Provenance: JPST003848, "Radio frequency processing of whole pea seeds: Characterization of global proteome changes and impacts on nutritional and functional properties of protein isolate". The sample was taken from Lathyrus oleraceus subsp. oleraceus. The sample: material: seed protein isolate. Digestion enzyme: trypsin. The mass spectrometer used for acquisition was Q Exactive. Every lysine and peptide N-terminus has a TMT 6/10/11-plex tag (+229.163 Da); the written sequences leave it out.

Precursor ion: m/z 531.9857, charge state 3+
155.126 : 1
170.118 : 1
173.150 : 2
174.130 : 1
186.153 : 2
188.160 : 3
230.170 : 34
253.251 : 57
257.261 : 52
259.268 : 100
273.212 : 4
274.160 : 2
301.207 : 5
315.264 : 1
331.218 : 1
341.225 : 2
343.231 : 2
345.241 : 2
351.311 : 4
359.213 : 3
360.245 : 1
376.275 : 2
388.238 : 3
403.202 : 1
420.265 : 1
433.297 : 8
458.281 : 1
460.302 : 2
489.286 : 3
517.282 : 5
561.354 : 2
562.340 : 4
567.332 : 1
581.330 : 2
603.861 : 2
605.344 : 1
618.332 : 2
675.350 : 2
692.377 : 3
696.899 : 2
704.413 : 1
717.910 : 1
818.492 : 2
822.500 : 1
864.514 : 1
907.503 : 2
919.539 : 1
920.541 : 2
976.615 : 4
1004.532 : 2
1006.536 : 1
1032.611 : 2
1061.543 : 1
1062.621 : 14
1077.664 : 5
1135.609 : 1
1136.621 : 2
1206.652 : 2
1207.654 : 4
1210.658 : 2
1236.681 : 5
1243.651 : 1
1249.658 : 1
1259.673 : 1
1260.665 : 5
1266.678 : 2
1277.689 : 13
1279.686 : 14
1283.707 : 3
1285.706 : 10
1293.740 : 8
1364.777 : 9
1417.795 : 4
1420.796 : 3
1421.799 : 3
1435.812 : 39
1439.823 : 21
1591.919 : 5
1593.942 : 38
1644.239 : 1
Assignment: ASETGKEGK 0.90
Modified residues: only the fixed ones
Molecular formula: C60[13C]12H123N14[15N]3O22
Monoisotopic mass: 1592.9342 Da
Matched intensity: 24%
Cleavages seen: 8 of 8
Residues whose order the peaks leave open: none
Peak identities:
376.275 y1+
433.297 y2+
562.340 y3+
460.302 y4++
976.615 y5+
1077.664 y6+
603.861 y7++
1293.740 y8+
301.207 b1+
388.238 b2+
517.282 b3+
618.332 b4+
675.350 b5+
1032.611 b6+
581.330 b7++
273.212 a1+
360.245 a2+
489.286 a3+
1593.942 precursor+
230.170 intact tag